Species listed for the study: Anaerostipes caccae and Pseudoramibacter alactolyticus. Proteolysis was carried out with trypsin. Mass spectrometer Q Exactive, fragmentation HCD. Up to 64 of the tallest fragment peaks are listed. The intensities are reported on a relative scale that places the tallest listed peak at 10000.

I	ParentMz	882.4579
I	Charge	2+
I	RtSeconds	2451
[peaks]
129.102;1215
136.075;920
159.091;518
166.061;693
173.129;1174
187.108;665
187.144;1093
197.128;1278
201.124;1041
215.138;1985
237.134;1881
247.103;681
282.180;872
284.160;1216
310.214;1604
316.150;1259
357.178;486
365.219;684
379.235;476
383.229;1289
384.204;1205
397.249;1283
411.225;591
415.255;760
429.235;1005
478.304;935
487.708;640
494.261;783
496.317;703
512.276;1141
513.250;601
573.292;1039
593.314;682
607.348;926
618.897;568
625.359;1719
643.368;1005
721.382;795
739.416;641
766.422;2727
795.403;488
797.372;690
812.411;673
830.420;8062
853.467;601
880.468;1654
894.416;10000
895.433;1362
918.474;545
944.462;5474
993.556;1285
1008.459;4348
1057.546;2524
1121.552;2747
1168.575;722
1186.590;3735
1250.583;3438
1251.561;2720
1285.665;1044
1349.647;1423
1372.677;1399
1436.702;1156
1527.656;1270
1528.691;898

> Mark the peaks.
ion	m/z
y5	593.314
y7 +GM[+15.9949]	797.372
y8 +P	894.416
y9 +N	1008.459
y10 +L	1121.552
y11 +E	1250.583
y12 +V	1349.647
y13 +S	1436.702
b2 +LT	215.138
b4 +LS	415.255
b6 +VE	643.368
y8-CH4SO	830.420
y9-CH4SO	944.462
y10-CH4SO	1057.546
y11-CH4SO	1186.590
y12-CH4SO	1285.665
b2-H2O	197.128
b3-H2O	310.214
b4-H2O	397.249
b5-H2O	496.317
b6-H2O	625.359
b8-NH3	853.467
a2	187.144
SVE internal	316.150
ELN internal	357.178
LSVE internal	429.235

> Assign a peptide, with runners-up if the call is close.
LTLSVELNPGM[+15.9949]TAM[+15.9949]VR
Probability correct: 0.99

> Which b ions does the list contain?
b2, b4 and b6.

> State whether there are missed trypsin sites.
Count: 0.

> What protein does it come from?
Endosialidase (ANACAC_02762, B0MGP3, Anaerostipes caccae), residues 118 to 133.